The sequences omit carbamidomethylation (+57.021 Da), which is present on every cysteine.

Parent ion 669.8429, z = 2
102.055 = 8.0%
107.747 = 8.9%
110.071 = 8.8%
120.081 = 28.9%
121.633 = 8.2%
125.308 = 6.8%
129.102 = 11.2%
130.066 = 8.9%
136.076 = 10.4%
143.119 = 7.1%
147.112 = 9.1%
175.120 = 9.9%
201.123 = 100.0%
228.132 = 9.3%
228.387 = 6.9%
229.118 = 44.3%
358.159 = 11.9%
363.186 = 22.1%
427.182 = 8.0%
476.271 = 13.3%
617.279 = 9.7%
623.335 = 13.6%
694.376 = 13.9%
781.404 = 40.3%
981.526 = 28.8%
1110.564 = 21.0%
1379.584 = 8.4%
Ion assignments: 147.112 y1, 363.186 y3, 476.271 y4, 623.335 y5, 694.376 y6, 781.404 y7, 981.526 y9, 1110.564 y10, 229.118 b2, 358.159 b3, 129.102 y1-H2O, 427.182 b4-H2O, 201.123 a2, 102.055 imm(E), 120.081 imm(F)
Best match: DLESLSAFISEK (0.99)
Modifications: none | Precursor mass error: -0.2 ppm | Matched intensity: 78% | Cleavages seen: 8 of 11 | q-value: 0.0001 | Organism: Aspergillus brasiliensis

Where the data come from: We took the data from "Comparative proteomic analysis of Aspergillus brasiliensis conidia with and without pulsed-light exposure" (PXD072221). The biological source of the sample is Aspergillus brasiliensis CBS 101740. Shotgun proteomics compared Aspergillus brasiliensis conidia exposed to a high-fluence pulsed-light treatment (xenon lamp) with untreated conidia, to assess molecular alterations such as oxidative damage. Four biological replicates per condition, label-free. Recorded for this sample: strain: CBS 101740; material: conidia; treatment: pulsed light; dose: 1.24 J/cm2. Digestion was done with trypsin. Spectra from Q Exactive HF.